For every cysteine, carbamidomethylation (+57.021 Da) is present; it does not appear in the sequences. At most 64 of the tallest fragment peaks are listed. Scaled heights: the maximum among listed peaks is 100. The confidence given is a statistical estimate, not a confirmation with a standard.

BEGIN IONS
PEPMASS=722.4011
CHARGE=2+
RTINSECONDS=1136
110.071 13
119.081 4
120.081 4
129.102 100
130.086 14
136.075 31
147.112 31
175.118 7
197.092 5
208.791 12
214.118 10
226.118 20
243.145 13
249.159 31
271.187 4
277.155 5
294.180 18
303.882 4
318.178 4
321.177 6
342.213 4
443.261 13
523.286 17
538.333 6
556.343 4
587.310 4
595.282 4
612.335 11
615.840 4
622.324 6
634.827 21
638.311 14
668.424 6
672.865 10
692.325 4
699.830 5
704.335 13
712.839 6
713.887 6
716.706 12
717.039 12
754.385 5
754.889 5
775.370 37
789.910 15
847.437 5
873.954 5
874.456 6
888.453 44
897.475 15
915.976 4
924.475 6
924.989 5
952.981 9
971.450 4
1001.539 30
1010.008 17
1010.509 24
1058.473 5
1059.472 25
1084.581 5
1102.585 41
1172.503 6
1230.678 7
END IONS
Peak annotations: y1 = 147.112, y2 = 294.180, y4 = 523.286, y5 = 638.311, y6 = 775.370, y7 = 888.453, y8 = 1001.539, y9 = 1102.585, y10 = 1230.678, y10^2 = 615.840, y11^2 = 672.865, b2 = 214.118, b3 = 342.213, b4 = 443.261, b5 = 556.343, y1-18 = 129.102, y1-17 = 130.086, y2-17 = 277.155, y9-18 = 1084.581, b2-17 = 197.092, b5-18 = 538.333, p-17^2 = 713.887, NK internal = 243.145, H immonium = 110.071, F immonium = 120.081
Rank 1: VNKTIIHDTQFK
Assignment confidence: 0.99
Modifications: none
Molecular formula: C65H106N18O19
Calculated monoisotopic mass: 1442.7882 Da
Source protein: Titin (TTN, Q8WZ42)

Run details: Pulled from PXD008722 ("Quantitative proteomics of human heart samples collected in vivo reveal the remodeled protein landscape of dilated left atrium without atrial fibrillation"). Origin (species): Homo sapiens. Sample details: material: right atrium biopsy; clinical group: mitral valve regurgitation; fraction: 2. Proteins were digested with trypsin. How were the spectra acquired? On Q Exactive, using HCD.